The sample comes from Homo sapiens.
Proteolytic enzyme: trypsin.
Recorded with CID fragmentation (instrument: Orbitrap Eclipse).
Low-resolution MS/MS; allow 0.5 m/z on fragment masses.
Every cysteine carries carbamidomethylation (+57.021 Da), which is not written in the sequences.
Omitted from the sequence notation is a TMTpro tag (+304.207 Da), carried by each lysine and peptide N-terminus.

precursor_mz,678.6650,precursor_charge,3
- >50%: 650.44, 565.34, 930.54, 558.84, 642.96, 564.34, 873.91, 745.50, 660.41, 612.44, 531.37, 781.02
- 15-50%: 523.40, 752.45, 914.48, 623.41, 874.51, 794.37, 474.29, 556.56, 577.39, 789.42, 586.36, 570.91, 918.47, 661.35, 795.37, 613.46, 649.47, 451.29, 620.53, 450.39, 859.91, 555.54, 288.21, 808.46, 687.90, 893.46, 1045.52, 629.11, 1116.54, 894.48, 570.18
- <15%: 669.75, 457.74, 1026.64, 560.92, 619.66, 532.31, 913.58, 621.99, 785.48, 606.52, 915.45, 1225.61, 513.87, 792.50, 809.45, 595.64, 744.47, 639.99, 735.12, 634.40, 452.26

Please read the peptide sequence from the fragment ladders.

The neutral mass calculated from the precursor m/z 678.6650 and charge 3+ is 2032.973 Da.

In the y series, reading runs from the C-terminus and begins at water plus a proton (19.018):
y2 288.21: +269.19 = a gap that could be L/I + R
y3 474.29: +186.08 = W
y4 531.37: +57.08 = G
y5 660.41: +129.04 = E
y6 789.42: +129.01 = E
y7 918.47: +129.05 = E
MH+ minus the last y ion: 1115.51 = a gap of unknown composition

b series from the N-terminal end, starting value H+ (1.007):
b 785.48: +784.47 = a gap of unknown composition
b 914.48: +129.00 = E
b 1045.52: +131.04 = M
b 1116.54: +71.02 = A

From these steps alone: {784.47}EMAEEEGW{269.19}.

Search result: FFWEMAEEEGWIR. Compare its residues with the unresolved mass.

Gap 784.47 -> [TMTpro]-FFW (784.423)
Gap 269.19 -> IR (269.185)
Calculated mass 2032.968 Da; observed 2032.973 Da.

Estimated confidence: 0.99
Assigned peaks: {"y2": 288.21, "y3": 474.29, "y4": 531.37, "y4 isotope": 532.31, "b6 2+": 558.84, "y9 2+": 560.92, "b7 2+": 623.41, "y5": 660.41, "y5 isotope": 661.35, "b8 2+": 687.90, "b9 2+": 752.45, "b10 2+": 781.02, "b3": 785.48, "y6": 789.42, "b11 2+": 873.91, "b4": 914.48, "b4 isotope": 915.45, "y7": 918.47, "b12 2+": 930.54, "b5": 1045.52, "b6": 1116.54}